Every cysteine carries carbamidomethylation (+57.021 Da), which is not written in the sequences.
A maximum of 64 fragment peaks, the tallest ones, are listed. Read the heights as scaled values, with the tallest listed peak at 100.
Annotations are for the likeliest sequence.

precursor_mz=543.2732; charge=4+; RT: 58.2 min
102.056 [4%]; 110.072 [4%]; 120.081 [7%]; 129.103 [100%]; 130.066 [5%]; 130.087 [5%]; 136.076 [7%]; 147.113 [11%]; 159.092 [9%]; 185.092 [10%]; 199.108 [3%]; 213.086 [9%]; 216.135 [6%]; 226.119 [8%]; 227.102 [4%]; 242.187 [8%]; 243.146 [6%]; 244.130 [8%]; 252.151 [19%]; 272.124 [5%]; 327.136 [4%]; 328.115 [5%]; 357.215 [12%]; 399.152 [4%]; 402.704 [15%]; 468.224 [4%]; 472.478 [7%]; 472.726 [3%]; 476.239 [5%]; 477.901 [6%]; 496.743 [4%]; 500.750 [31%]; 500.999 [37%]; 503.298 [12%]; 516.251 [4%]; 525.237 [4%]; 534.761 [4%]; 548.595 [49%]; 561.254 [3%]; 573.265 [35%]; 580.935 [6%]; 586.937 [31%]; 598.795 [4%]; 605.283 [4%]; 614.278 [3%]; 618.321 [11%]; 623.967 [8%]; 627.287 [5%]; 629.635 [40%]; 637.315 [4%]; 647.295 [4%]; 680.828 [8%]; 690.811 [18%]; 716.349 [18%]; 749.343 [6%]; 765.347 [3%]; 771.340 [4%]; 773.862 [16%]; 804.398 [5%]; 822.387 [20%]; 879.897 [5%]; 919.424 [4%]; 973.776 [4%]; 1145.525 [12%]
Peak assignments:
  147.113 y1 +K
  503.298 y4 +ERA
  252.151 y4^2+
  618.321 y5 +D
  804.398 y6 +W
  402.704 y6^2+
  919.424 y7 +D
  1145.525 y9 +PE
  573.265 y9^2+
  637.315 y10^2+ +K
  680.828 y11^2+ +S
  716.349 y12^2+ +A
  477.901 y12^3+
  773.862 y13^2+ +D
  822.387 y14^2+ +P
  548.595 y14^3+
  879.897 y15^2+ +D
  586.937 y15^3+
  629.635 y16^3+ +K
  472.478 y16^4+
  500.750 y17^4+ +I
  129.103 y1-H2O
  130.087 y1-NH3
  243.146 y4-H2O^2+
  765.347 y13-NH3^2+
  185.092 DP-CO internal
  199.108 PE-CO internal
  213.086 DP internal
  216.135 SK internal
  227.102 PE internal
  242.187 IK internal
  244.130 KD internal
  328.115 DPD internal
  357.215 IKD internal
  399.152 DPDA internal
  102.056 immonium E
  159.092 immonium W
  472.726 y16^4+ 13C
  500.999 y17^4+ 13C
Assignment: [Acetyl]-KIKDPDASKPEDWDERAK (70%) / KIK[Acetyl]DPDASKPEDWDERAK (25%)
Localization is not certain.
Source protein: Calreticulin (CALR, P27797) | Organism: Homo sapiens

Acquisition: The biological material was derived from Homo sapiens. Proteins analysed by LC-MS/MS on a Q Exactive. Conditions of this sample: method: Q Exactive, LC-MS/MS. Digested with trypsin. Dissociation method: HCD.